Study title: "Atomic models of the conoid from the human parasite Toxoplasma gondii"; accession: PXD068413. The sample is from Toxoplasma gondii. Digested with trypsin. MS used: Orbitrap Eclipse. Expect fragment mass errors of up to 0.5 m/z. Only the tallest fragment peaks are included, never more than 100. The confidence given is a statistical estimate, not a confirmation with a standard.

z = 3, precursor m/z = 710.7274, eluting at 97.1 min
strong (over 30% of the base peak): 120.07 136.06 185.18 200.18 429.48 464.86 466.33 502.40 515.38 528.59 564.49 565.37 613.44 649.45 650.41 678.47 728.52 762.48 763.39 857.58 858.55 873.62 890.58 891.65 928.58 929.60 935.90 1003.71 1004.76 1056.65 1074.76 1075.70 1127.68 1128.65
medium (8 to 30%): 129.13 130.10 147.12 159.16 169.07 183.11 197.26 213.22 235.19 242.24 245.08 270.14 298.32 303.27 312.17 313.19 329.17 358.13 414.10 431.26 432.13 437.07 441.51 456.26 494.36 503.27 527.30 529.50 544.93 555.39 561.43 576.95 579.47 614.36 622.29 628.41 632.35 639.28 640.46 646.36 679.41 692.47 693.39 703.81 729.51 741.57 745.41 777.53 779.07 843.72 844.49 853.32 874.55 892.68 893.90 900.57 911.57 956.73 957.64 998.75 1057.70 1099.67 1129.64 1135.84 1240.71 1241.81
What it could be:
1. RLPVFDEAQALQIFAQGVK | very high, 99%
Cleavages seen: 14 of 18
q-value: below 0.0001
From protein: Kinesin motor domain-containing protein (TGME49_319710, S8FCV8)
Protein positions: 303-321
Species: Toxoplasma gondii
Observed mass: 2129.160 Da
Residues whose order the peaks leave open: R1-V4, G17-V18
What each peak is: immonium F = 120.07, a1+ or y1-H2O+ = 129.13, y1+ = 147.12, a2+ = 242.24, y3+ = 303.27, b7++ = 429.48, y4+ = 431.26, b8++ = 464.86, b4+ = 466.33, y5+ = 502.40, y5+ isotope = 503.27, b10-H2O++ = 555.39, b10++ = 564.49, b5+ = 613.44, b5+ isotope = 614.36, y6+ = 649.45, y6+ isotope = 650.41, b6+ = 728.52, b6+ isotope = 729.51, b13++ = 741.57, y7+ = 762.48, y7+ isotope = 763.39, b7+ = 857.58, b7+ isotope = 858.55, y8+ = 890.58, y8+ isotope = 891.65, a8+ = 900.57, b8-NH3+ = 911.57, b8+ = 928.58, b8+ isotope = 929.60, y9+ = 1003.71, y9+ isotope = 1004.76, b9+ = 1056.65, b9+ isotope = 1057.70, y10+ = 1074.76, y10+ isotope = 1075.70, b10+ = 1127.68, b10+ isotope = 1128.65, b11+ = 1240.71, b11+ isotope = 1241.81